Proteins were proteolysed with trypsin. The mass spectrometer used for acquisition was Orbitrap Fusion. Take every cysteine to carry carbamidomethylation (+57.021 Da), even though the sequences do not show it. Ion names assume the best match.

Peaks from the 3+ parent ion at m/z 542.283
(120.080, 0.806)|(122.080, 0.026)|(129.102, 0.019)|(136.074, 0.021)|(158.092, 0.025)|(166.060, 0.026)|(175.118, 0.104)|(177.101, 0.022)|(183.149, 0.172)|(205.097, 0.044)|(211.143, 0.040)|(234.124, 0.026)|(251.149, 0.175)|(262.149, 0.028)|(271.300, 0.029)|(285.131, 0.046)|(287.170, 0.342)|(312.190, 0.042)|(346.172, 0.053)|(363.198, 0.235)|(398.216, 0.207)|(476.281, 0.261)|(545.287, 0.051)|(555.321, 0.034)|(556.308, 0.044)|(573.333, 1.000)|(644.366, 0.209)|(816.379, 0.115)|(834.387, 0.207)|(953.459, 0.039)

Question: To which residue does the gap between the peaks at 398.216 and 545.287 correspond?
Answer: The observed gap, 147.071, agrees with the residue mass of phenylalanine (F), 147.068.

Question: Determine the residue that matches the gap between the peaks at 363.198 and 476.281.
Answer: Gap of 113.083 observed, consistent with residue mass 113.084 for leucine or isoleucine (L/I).

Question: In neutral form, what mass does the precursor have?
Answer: From (m/z − 1.00728) × 3 we get 1623.827 Da.

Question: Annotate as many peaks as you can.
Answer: 175.12 = y1, 262.15 = y2, 363.20 = y3, 476.28 = y4, 573.33 = y5, 287.17 = y5(2+), 644.37 = y6, 251.15 = b2, 398.22 = b3, 545.29 = b4, 834.39 = b7, 158.09 = y1-NH3, 346.17 = y3-NH3, 555.32 = y5-H2O, 556.31 = y5-NH3, 816.38 = b7-H2O, 177.10 = internal GF-CO, 183.15 = internal PL-CO, 205.10 = internal GF, 211.14 = internal PL, 285.13 = internal HF, 312.19 = internal PLT, 120.08 = imm. F

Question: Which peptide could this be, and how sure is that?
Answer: LHFFMTGFAPLTSR
Probability correct: 0.99